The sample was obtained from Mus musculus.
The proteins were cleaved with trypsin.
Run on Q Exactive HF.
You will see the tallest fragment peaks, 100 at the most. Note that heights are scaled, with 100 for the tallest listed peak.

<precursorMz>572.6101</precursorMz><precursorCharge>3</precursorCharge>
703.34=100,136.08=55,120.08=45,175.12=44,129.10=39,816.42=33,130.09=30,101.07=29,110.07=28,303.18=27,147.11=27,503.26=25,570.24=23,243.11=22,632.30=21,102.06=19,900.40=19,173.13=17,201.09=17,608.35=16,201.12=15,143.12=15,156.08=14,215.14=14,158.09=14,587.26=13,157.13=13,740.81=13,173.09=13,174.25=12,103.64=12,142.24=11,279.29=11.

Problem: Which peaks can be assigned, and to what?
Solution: y1 +R 175.12 | y2 +Q 303.18 | y4 +AE 503.26 | y5 +E 632.30 | y6 +A 703.34 | y7 +I 816.42 | b5 587.26 | b8 +QNA 900.40 | y1-NH3 158.09 | b5-NH3 570.24 | a1 101.07 | int AE-CO 173.09 | int AE 201.09 | int QN 243.11 | imm(E) 102.06

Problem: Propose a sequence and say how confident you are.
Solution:
1) QC[Carbamidomethyl]ANLQNAIAEAEQR: 99%

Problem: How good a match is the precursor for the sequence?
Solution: m/z calculated: 572.6092. Resulting error: +1.6 ppm.

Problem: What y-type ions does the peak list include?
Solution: y1, y2, y4, y5, y6 and y7.

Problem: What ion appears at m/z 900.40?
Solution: The m/z 900.40 peak is b8, meaning the first 8 residues (QCANLQNA), charge 1+.